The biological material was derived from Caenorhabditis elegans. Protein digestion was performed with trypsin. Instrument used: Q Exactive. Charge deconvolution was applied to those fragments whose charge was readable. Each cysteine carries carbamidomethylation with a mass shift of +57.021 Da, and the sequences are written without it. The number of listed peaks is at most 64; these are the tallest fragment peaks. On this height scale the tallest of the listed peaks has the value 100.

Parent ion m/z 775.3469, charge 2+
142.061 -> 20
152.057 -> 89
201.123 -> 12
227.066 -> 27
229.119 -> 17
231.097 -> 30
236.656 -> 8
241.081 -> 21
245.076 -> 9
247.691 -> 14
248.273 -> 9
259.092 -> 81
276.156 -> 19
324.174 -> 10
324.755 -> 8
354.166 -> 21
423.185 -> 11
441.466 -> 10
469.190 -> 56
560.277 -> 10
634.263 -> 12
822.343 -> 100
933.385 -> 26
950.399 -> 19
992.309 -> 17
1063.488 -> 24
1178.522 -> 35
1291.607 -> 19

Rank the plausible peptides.
EELDLQSEQSDEK
Assignment confidence: confident

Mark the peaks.
| m/z | ion |
|---|---|
| 276.156 | y2 |
| 822.343 | y7 |
| 950.399 | y8 |
| 1063.488 | y9 |
| 1178.522 | y10 |
| 1291.607 | y11 |
| 259.092 | b2 |
| 933.385 | y8-NH3 |
| 241.081 | b2-H2O |
| 354.166 | b3-H2O |
| 469.190 | b4-H2O |
| 231.097 | a2 |
| 201.123 | LD-CO internal |
| 227.066 | DE-H2O internal |
| 229.119 | LD internal |
| 245.076 | DE internal |

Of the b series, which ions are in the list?
b2.

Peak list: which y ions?
y2, y7, y8, y9, y10 and y11.

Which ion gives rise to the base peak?
m/z 822.343 is assigned as y7, that is, the last 7 residues (SEQSDEK), charge 1+.